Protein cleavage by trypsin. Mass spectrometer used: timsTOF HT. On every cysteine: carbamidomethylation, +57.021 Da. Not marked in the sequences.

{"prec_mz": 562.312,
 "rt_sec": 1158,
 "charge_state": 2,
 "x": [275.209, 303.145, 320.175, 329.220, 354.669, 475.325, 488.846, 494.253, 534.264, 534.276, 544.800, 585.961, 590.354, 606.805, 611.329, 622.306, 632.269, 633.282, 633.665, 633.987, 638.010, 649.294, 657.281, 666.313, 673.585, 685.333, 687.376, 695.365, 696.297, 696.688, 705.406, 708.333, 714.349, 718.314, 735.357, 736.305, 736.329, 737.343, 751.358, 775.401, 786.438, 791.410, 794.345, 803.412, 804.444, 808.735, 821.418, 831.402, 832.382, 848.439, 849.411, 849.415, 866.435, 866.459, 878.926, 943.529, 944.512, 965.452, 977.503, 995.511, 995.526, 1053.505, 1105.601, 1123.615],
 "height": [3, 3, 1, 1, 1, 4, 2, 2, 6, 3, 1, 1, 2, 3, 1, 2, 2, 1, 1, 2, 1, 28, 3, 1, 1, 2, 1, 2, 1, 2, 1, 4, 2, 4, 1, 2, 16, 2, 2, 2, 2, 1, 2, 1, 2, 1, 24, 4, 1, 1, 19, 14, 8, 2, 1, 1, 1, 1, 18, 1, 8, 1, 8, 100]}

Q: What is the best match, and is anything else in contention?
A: YRVDDSLKK
Est. probability: 99%
Also possible: none found

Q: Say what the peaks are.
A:
ion	m/z
prec	1123.615
b5	649.294
a7	821.418
b7	849.411
b8	977.503
b6	736.329
b4	534.264
b6-H2O	718.314
y4	475.325
b7-H2O	831.402
a6	708.333
y2	275.209
b2-NH3	303.145
y5	590.354
y7	804.444
b5-NH3	632.269
y7-H2O	786.438
b7-NH3	832.382
y6-H2O	687.376
internal SLK	329.220
y8-NH3	943.529
b2	320.175